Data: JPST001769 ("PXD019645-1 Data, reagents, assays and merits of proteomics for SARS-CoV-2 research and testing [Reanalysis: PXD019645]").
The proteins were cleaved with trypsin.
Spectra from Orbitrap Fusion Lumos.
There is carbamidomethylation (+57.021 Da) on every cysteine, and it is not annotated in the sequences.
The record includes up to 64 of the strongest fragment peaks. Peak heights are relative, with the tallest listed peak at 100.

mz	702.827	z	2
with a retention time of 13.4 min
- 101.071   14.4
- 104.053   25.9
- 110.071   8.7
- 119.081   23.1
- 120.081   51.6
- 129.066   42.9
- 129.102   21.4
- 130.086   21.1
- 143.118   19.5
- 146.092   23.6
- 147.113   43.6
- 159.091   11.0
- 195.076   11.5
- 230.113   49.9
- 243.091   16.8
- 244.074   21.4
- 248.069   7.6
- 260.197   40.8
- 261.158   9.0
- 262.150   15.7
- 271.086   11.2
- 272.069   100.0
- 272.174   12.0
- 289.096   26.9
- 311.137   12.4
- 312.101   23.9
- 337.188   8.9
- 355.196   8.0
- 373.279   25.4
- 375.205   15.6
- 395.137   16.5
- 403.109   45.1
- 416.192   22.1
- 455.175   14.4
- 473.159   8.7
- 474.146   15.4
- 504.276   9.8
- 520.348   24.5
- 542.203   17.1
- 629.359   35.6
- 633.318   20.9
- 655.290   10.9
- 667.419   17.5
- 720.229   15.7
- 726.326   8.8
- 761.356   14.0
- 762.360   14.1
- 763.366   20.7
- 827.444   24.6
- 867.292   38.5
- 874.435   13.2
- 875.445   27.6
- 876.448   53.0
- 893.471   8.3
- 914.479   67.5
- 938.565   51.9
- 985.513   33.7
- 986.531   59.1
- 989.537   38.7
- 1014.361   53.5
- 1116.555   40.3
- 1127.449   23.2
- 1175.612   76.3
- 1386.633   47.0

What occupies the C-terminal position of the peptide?
Lysine (K)

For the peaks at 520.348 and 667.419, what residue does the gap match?
The match is phenylalanine (F): gap 147.071, residue mass 147.068.

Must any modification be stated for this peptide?
Nope.

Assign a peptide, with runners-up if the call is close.
QCMASCFFLLK, probability 99%

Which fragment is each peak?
[(101.071, "a1"), (104.053, "immonium M"), (120.081, "immonium F"), (129.102, "y1-H2O"), (130.086, "y1-NH3"), (147.113, "y1"), (248.069, "int. SC"), (260.197, "y2"), (261.158, "int. FL"), (271.086, "b2-H2O"), (272.069, "b2-NH3"), (289.096, "b2"), (373.279, "y3"), (395.137, "int. SCF"), (403.109, "b3-NH3"), (455.175, "int. CFF"), (473.159, "b4-H2O"), (474.146, "b4-NH3"), (520.348, "y4"), (542.203, "int. SCFF"), (667.419, "y5"), (720.229, "b6-H2O"), (827.444, "y6"), (867.292, "b7-H2O"), (914.479, "y7"), (985.513, "y8"), (1014.361, "b8-H2O"), (1116.555, "y9"), (1127.449, "b9-H2O")]

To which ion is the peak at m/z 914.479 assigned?
m/z: 914.479 | Ion: y7 | Description: the last 7 residues (SCFFLLK), charge 1+

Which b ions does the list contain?
b2.